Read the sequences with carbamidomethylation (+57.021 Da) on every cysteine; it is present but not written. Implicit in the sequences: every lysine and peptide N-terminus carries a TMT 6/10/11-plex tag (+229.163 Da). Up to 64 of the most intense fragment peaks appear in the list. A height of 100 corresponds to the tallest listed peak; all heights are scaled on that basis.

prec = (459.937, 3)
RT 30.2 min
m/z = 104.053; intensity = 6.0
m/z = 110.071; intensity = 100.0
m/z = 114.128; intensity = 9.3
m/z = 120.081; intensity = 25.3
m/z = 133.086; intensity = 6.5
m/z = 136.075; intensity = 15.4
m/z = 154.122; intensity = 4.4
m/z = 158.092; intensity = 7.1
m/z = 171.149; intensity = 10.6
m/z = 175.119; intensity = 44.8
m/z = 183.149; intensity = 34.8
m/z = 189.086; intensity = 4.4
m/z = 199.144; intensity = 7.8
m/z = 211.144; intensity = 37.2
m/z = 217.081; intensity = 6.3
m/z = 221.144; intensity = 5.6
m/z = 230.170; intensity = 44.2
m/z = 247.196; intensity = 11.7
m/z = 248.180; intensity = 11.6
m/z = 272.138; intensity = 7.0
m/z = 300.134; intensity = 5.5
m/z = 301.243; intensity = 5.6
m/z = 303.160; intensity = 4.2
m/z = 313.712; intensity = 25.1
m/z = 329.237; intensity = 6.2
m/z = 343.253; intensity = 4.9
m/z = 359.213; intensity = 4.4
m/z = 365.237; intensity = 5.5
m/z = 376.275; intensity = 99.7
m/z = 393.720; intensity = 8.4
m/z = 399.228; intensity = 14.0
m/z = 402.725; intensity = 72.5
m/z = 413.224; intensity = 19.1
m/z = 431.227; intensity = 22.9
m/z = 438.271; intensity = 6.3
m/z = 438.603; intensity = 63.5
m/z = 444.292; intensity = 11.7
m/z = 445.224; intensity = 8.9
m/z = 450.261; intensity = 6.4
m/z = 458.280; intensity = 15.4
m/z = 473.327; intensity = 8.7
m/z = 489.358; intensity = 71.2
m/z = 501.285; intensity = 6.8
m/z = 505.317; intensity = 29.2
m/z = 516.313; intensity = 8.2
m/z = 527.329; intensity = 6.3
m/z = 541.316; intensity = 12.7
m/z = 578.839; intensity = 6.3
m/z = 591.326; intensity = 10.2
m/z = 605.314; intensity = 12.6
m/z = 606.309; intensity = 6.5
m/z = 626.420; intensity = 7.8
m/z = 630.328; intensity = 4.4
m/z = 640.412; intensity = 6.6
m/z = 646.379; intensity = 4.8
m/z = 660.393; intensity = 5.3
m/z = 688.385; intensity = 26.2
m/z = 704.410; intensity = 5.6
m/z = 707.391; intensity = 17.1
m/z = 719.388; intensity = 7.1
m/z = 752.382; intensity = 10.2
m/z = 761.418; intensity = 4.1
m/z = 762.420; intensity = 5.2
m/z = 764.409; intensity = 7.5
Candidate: VEM(ox)FHIK, 0.99
Mods: oxidation on M3 | Formula: C58[13C]8H106N12[15N]2O15S | Calculated mass: 1376.7892 Da | Share of listed intensity explained: 49% | Backbone bonds with an ion: 6 of 6 | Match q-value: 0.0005 | Measured neutral mass: 1376.789 Da
Peak annotations: 376.28 y1, 489.36 y2, 626.42 y3, 313.71 y3^2+, 329.24 b1, 458.28 b2, 605.31 b3, 752.38 b4, 445.22 b5^2+, 541.32 b3-CH4SO, 688.39 b4-CH4SO, 301.24 a1, 438.60 precursor-CH4SO^3+, 104.05 immonium M, 110.07 immonium H, 120.08 immonium F, 230.17 tag ion

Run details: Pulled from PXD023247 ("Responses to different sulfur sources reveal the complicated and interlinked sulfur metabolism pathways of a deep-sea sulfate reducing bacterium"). Material from Oceanidesulfovibrio marinus was analysed. The sample: run type: fraction series; strain: CS1; material: cells. The enzyme used for digestion was trypsin. Instrument used: Q Exactive Plus. Fragmentation used: HCD.